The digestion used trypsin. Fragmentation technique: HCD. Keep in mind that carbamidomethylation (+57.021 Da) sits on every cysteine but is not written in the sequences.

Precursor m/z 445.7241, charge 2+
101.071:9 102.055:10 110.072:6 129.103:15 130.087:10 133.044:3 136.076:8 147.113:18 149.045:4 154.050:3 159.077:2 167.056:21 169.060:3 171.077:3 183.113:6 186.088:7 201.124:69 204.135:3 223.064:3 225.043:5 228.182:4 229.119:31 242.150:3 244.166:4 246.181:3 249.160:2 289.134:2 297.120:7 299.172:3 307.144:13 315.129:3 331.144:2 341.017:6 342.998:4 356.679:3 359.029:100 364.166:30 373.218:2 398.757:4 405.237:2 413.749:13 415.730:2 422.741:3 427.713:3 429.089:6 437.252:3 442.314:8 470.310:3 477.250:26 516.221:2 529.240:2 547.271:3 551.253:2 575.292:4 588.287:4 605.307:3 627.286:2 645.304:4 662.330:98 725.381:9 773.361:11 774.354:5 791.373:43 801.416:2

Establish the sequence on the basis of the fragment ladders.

The neutral mass calculated from the precursor m/z 445.7241 and charge 2+ is 889.434 Da.

Start at 19.018 (water plus a proton) and follow the y series from the C-terminus:
y1 147.113: +128.095 = K
y2 307.144: +160.031 = C(+57.02)
y3 364.166: +57.022 = G
y4 477.250: +113.084 = L/I
y5 605.307: +128.057 = Q
y6 662.330: +57.023 = G
y7 791.373: +129.043 = E
What is left from the last y ion to MH+: 99.07 = V

The peptide that matches is VEGQLGCK, with a calculated mass of 889.433 Da. Note that the steps do not separate L from I.

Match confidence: firm, 99%
Peak labels: y1 at 147.113; y2 at 307.144; y3 at 364.166; y4 at 477.250; y5 at 605.307; y6 at 662.330; y7 at 791.373; b2 at 229.119; y1-H2O at 129.103; y1-NH3 at 130.087; y2-H2O at 289.134; y5-NH3 at 588.287; y6-NH3 at 645.304; y7-H2O at 773.361; y7-NH3 at 774.354; a2 at 201.124; GQ internal at 186.088; QL internal at 242.150; EGQ-H2O internal at 297.120; GQL internal at 299.172; EGQ internal at 315.129; LGC internal at 331.144; Q immonium at 101.071; E immonium at 102.055; C(cam) immonium at 133.044